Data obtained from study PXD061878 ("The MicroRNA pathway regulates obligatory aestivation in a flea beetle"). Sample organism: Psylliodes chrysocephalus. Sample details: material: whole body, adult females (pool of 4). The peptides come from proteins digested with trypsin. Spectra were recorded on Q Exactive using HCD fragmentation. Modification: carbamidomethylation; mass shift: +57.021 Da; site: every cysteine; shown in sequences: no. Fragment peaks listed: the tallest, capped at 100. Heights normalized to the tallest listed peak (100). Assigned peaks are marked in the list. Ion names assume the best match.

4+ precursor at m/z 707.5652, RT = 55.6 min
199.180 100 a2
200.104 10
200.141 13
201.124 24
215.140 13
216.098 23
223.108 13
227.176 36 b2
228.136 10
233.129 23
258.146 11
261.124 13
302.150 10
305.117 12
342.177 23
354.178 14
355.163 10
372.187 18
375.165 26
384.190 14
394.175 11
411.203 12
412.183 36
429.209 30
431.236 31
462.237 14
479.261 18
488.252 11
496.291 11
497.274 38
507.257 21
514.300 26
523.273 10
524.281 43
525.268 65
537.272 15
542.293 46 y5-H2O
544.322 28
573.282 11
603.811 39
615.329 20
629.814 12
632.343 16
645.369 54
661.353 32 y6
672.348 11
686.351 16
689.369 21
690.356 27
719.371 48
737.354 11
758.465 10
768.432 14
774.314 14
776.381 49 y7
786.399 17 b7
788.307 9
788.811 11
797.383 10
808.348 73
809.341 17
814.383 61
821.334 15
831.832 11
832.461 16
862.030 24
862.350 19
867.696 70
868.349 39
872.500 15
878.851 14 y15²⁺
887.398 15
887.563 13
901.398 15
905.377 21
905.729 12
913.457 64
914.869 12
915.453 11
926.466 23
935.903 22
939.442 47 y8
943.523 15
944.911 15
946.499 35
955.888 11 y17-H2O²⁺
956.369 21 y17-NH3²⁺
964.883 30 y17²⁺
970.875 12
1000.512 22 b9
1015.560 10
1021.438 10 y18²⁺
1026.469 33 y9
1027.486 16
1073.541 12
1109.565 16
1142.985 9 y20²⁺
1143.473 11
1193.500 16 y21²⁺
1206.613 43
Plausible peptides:
  IISQTNEITADGGYNWSYDTENGIK, carrying a calcium ion in place of two protons (+37.947 Da) at an undetermined site, possible
Measured neutral mass: 2826.232 Da